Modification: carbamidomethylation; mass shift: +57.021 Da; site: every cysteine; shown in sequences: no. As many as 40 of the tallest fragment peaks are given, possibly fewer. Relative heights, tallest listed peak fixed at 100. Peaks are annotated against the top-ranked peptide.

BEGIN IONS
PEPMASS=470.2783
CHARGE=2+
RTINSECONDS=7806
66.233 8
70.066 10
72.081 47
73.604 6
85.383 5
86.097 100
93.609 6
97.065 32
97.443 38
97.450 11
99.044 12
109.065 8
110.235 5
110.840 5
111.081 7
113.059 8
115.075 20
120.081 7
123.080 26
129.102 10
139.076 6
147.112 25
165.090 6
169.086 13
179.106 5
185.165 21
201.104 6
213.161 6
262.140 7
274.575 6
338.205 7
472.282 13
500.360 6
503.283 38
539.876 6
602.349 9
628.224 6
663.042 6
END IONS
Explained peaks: 72.081 (imm V); 86.097 (imm L/I); 129.102 (y1-18); 147.112 (y1); 185.165 (internal LV-28); 213.161 (internal LV); 262.140 (y2); 338.205 (b3); 503.283 (y5); 602.349 (y6)
Possible identities:
1. (-17.03)-QLLVGLADK	0.95
Formula: C43H74N10O13
Monoisotopic mass: 938.5437 Da
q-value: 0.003
Protein match: Sorting nexin-30 (Snx30, Q8CE50)
Position in protein: 403-411

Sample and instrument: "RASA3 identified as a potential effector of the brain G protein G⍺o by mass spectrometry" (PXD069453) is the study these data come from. The biological source of the sample is Mus musculus. Proteolysis: trypsin. Instrument: Q Exactive Plus (fragmentation by HCD).